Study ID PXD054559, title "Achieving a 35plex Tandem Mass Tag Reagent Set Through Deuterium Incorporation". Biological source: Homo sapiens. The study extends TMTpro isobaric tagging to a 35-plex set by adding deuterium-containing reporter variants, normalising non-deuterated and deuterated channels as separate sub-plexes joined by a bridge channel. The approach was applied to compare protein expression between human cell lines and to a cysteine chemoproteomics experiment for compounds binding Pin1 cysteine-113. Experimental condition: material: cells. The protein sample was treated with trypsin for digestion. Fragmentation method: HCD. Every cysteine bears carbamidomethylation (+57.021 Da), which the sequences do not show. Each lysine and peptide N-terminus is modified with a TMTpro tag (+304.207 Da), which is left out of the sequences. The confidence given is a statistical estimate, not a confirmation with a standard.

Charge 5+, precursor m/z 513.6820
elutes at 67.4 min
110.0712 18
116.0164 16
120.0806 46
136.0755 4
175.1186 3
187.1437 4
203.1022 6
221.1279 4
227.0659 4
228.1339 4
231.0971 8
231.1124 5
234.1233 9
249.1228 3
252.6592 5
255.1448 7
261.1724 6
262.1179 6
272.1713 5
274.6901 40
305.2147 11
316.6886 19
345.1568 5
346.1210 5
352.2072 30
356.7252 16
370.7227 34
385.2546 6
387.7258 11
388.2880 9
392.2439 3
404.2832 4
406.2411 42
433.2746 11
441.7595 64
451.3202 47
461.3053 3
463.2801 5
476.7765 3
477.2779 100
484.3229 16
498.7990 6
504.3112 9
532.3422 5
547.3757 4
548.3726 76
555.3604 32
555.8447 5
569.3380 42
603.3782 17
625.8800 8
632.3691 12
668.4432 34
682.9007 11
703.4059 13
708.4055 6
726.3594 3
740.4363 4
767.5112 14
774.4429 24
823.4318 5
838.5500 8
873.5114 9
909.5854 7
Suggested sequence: VQAHAAAALINFTEDCPK
Confidence in the match: almost certain, 99%
Mods: only the fixed ones; Formula: C101[13C]14H184N26[15N]4O33S; Calculated monoisotopic mass: 2563.3714 Da; Error: +0.9 ppm; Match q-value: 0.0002; Taxon: Homo sapiens; Observed mass: 2563.374 Da; Residues the ladder does not order: A8-L9, F12-E14
Fragment ions: 451.32 [y1], 548.37 [y2], 274.69 [y2²⁺], 708.41 [y3], 823.43 [y4], 404.28 [b1], 532.34 [b2], 603.38 [b3], 740.44 [b4], 370.72 [b4²⁺], 406.24 [b5²⁺], 441.76 [b6²⁺], 477.28 [b7²⁺], 569.34 [b9²⁺], 625.88 [b10²⁺], 682.90 [b11²⁺], 203.10 [TE-CO internal], 221.13 [FT-CO internal], 228.13 [IN internal], 231.10 [TE internal], 231.11 [FT-H2O internal], 234.12 [NF-CO internal], 249.12 [FT internal], 262.12 [NF internal], 110.07 [imm(H)], 120.08 [imm(F)], 305.21 [cleaved tag]